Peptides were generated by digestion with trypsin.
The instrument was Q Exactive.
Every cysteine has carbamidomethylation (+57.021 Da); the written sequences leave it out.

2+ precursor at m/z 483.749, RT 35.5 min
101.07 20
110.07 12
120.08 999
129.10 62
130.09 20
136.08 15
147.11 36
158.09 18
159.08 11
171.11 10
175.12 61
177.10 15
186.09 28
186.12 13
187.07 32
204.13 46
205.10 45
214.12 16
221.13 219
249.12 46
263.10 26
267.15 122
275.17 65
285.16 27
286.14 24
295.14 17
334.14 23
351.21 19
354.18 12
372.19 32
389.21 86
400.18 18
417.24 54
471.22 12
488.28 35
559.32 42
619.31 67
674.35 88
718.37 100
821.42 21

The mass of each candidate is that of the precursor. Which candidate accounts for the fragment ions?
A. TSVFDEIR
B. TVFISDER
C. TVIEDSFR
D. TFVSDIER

TFVSDIER, option D. Counting the matched b and y ions gives 2 for A, 2 for B, 1 for C and 5 for D.

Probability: 98%
Ions assigned:
m/z 120.08: imm F
m/z 221.13: a(2)
m/z 718.37: y(6)
m/z 619.31: y(5)
m/z 175.12: y(1)
m/z 417.24: y(3)
m/z 249.12: b(2)
m/z 158.09: y(1)-NH3
Looks chimeric with: FFDAVNAGK, charge 2, m/z 484.75; its peaks: y(1) 147.11, y(2) 204.13, y(3) 275.17, b(2) 295.14, y(4) 389.21, y(5) 488.28, y(6) 559.32, y(7) 674.35, y(8) 821.42